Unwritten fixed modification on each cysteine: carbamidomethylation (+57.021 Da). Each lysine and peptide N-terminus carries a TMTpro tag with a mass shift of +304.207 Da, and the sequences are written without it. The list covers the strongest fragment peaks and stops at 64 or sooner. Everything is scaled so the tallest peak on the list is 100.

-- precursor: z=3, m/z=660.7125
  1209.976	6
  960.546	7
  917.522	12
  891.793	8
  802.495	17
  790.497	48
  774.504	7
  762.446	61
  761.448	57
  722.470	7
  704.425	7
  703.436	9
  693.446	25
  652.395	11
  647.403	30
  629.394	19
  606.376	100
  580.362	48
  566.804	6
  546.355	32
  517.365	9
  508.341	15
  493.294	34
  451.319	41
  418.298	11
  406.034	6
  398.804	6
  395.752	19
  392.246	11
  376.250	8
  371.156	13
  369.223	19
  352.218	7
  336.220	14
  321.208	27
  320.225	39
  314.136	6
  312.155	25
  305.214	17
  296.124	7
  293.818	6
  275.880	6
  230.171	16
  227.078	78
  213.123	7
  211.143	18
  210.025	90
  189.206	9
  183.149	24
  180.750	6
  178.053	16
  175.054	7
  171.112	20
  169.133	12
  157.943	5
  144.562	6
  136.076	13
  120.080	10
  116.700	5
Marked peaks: 451.319 y1 | 580.362 y2 | 693.446 y3 | 790.497 y4 | 395.752 y4++ | 392.246 b1 | 493.294 b2 | 606.376 b3 | 703.436 b4 | 802.495 b5 | 917.522 b6 | 774.504 a5 | 312.155 int. PVD | 371.156 int. EGSP | 305.214 cleaved tag
Possible sequences: {"STLPVDEGSPLEK": "99%"}
Chemical formula: C75[13C]14H148N16[15N]4O29 | Calculated mass: 1979.1072 Da | Precursor mass error: +4.3 ppm | Explained intensity: 35% | Cleavages seen: 10 of 12 | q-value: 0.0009 | Source protein: Microtubule-associated protein 4 (Map4, Q5M7W5) | Residues: 610-622 | Species: Rattus norvegicus | Precursor neutral mass: 1979.116 Da | Residues the ladder does not order: E7-S9

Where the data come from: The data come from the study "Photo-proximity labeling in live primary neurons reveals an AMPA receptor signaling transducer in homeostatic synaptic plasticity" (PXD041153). The specimen is from Rattus norvegicus. Experimental condition: material: primary neurons. Digested with trypsin. The measurements were made on Orbitrap Exploris 480. Charge deconvolution was applied to those fragments whose charge was readable.